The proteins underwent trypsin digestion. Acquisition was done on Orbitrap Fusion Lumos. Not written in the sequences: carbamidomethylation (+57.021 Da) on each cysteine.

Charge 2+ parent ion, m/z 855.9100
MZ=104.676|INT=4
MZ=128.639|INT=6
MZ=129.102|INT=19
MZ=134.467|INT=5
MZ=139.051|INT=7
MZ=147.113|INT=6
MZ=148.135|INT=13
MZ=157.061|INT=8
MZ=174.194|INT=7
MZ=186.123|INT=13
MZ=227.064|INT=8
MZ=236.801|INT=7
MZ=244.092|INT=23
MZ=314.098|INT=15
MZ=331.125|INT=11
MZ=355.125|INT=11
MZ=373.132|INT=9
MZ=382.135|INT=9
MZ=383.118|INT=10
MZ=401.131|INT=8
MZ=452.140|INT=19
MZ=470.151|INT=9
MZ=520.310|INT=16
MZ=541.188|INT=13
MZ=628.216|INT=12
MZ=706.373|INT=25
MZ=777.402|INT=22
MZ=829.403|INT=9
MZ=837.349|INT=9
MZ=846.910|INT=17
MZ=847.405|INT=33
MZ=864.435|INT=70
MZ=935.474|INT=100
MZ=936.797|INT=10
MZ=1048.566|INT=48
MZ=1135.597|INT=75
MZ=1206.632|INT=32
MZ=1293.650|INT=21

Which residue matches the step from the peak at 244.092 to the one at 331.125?
Taking the difference yields 87.033, in agreement with serine (S), residue mass 87.032.

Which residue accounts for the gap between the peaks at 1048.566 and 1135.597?
Taking the difference yields 87.031, in agreement with serine (S), residue mass 87.032.

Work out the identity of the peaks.
147.113 y1 +K
520.310 y5
706.373 y7 +GE
777.402 y8 +A
864.435 y9 +S
935.474 y10 +A
1048.566 y11 +L
1135.597 y12 +S
1206.632 y13 +A
1293.650 y14 +S
244.092 b2 +QD
331.125 b3 +S
129.102 y1-H2O
227.064 b2-NH3
314.098 b3-NH3
401.131 b4-NH3
846.910 precursor-H2O++
847.405 precursor-NH3++
186.123 GK internal

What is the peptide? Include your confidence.
QDSSSASLASAGESTGKK
Confidence: almost certain, 99%
Other possibilities: none in contention

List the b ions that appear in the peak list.
b2 and b3.